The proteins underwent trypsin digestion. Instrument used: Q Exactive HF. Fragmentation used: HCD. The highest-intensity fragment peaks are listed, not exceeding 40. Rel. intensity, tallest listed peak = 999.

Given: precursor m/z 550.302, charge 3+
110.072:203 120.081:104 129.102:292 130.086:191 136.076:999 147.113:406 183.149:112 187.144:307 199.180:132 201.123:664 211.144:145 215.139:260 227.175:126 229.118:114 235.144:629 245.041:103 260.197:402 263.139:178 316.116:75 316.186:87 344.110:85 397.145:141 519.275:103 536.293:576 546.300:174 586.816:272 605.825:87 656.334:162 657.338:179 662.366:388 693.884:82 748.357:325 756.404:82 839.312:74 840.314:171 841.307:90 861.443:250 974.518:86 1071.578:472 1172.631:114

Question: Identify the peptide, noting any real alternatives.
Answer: VYTITPLLSDNREK
Confidence in the match: 0.99

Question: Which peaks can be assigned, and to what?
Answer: 136.076 is imm Y, 201.123 is internal LS, 235.144 is a2, 536.293 is y9^2, 1071.578 is y9, 147.113 is y1, 748.357 is y6, 187.144 is internal TI-CO, 129.102 is y1-H2O, 586.816 is y10^2, 215.139 is internal TI, 861.443 is y7, 130.086 is y1-NH3, 263.139 is b2, 546.300 is y4, 211.144 is internal PL, 199.180 is internal LL-CO, 227.175 is internal LL, 1172.631 is y10, 183.149 is internal PL-CO, 316.186 is internal TIT, 974.518 is y8, 693.884 is y12^2

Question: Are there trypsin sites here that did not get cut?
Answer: Yes: after R12 (1 in all).

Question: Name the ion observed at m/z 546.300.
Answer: Identity of m/z 546.300: y4 - the last 4 residues (NREK), charge 1+.

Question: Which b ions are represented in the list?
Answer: b2.